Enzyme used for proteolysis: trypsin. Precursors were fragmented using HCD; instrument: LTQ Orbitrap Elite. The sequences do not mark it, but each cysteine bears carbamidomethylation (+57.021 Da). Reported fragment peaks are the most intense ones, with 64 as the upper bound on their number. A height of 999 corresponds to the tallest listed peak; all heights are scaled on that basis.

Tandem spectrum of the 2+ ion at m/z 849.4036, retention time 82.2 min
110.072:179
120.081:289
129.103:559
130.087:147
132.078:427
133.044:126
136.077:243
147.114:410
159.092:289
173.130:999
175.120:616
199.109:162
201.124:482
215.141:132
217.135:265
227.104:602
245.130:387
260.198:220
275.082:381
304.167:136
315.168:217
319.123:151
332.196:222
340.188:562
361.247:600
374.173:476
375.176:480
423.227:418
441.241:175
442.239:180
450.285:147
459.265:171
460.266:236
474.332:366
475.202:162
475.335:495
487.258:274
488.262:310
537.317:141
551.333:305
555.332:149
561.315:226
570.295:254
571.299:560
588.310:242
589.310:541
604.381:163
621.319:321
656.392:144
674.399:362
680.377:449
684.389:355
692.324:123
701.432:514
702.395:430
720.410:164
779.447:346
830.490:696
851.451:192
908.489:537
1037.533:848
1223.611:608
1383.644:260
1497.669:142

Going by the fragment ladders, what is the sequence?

The precursor m/z of 849.4036 at charge 2+ translates to a neutral mass of 1696.793 Da.

Stepping through the y ions from the C-terminus, beginning from water plus a proton (19.018):
y1 175.120: +156.102 = R
y3 450.285: +275.165 = a gap (could be F + K, in either order)
y4 551.333: +101.048 = T
y5 680.377: +129.044 = E
y6 779.447: +99.070 = V
y7 908.489: +129.042 = E
y8 1037.533: +129.044 = E
y9 1223.611: +186.078 = W
y10 1383.644: +160.033 = C(+57.02)
Between the last y ion and the whole peptide (MH+): 314.16 = a gap (could be K + W, or Q + W, in either order)

b ions, from the N-terminus, starting at a proton (1.007):
b2 201.124: +200.117 = a gap (could be L/I + S, or T + V, in either order)
b3 315.168: +114.044 = N
b4 475.202: +160.034 = C(+57.02)

Partial sequence: {200.117}NCWEEVET{275.165}R.

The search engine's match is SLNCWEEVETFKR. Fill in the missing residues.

- SL: calculated 200.116, observed 200.117
- FK: calculated 275.163, observed 275.165
The whole peptide comes to 1696.788 Da, against 1696.793 measured.

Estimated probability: 99%
Identified fragments: 175.120: y1, 450.285: y3, 551.333: y4, 680.377: y5, 779.447: y6, 908.489: y7, 1037.533: y8, 1223.611: y9, 1383.644: y10, 692.324: y10^2, 201.124: b2, 315.168: b3, 475.202: b4, 173.130: a2, 120.081: F immonium, 133.044: C(cam) immonium, 159.092: W immonium